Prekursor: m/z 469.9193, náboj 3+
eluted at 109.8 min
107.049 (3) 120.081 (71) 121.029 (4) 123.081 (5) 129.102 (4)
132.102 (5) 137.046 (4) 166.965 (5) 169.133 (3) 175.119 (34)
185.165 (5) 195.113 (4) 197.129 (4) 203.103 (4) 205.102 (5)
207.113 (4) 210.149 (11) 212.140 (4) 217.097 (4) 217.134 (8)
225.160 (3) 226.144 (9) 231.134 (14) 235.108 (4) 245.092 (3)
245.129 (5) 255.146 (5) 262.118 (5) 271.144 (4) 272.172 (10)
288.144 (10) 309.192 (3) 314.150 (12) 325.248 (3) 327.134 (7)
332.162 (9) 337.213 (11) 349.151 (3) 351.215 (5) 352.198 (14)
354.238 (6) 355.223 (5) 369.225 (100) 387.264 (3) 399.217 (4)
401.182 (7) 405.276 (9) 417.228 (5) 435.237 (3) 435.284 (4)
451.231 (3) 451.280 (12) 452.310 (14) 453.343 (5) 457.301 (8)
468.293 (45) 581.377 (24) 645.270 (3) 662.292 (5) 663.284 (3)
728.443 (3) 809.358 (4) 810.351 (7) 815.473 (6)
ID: FNSPFSFLVPPR, 99%
PTMs: none
Formula: C69H98N16O16
Calculated monoisotopic mass: 1406.7347 Da
Bond coverage: 9 of 11
Measured neutral mass: 1406.736 Da
Explained peaks: 120.08 is immonium F, 169.13 is int. VP-CO, 175.12 is y(1)+, 195.11 is int. PP, 197.13 is int. VP, 207.11 is int. FS-CO, 217.10 is int. FS-H2O, 217.13 is int. PF-CO, 235.11 is int. FS, 245.09 is b(2)-NH3+, 245.13 is int. PF, 255.15 is y(2)-NH3+, 262.12 is b(2)+, 272.17 is y(2)+, 314.15 is int. SPF-H2O, 332.16 is int. SPF, 349.15 is b(3)+, 351.22 is y(3)-H2O+, 352.20 is y(3)-NH3+, 369.23 is y(3)+, 468.29 is y(4)+, 581.38 is y(5)+, 662.29 is b(6)-H2O+, 728.44 is y(6)+, 809.36 is b(7)-H2O+, 810.35 is b(7)-NH3+, 815.47 is y(7)+

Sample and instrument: Protease: trypsin. The instrument in this experiment was Q Exactive.